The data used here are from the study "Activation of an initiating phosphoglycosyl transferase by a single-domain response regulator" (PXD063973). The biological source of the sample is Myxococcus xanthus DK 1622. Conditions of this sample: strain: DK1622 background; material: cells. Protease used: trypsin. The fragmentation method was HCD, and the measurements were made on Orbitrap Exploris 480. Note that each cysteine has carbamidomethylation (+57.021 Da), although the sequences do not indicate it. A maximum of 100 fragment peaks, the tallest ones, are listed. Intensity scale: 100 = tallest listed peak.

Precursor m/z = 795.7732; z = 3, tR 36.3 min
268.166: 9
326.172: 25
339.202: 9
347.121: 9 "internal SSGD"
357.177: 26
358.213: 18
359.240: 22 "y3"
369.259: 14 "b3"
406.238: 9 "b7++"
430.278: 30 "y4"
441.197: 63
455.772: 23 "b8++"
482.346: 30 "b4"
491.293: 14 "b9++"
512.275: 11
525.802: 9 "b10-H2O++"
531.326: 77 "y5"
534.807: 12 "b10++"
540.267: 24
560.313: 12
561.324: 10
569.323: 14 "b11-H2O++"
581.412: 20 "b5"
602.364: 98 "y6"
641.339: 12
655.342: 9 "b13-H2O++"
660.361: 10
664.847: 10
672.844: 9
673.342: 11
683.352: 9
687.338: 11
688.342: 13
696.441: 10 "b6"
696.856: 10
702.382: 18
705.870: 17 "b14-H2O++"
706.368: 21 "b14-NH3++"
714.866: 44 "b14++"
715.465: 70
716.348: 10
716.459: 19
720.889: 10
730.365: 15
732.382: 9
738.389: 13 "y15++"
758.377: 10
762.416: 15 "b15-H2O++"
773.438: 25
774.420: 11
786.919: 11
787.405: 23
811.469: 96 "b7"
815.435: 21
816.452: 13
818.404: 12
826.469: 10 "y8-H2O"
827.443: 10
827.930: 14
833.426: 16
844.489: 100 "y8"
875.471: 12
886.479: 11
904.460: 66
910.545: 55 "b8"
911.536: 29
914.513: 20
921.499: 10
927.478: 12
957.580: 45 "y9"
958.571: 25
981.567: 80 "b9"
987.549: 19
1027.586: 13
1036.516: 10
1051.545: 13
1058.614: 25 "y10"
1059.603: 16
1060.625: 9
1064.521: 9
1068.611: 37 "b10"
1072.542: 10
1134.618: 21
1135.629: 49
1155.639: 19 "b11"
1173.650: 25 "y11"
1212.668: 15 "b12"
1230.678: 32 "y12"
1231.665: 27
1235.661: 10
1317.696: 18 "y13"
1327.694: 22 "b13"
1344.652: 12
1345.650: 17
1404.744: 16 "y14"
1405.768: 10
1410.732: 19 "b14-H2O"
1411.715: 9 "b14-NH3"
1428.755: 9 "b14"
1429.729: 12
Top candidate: RVLIVDDVASSGDTLELATALAR
Certainty: 0.99
Mods: none; Formula: C102H177N29O36; Error: +2.8 ppm; Matched intensity: 52%; Bond coverage: 17 of 22; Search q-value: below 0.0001; Observed mass: 2384.298 Da; Order not fixed by the main ion series: R1-L3, E16-L17, L21-R23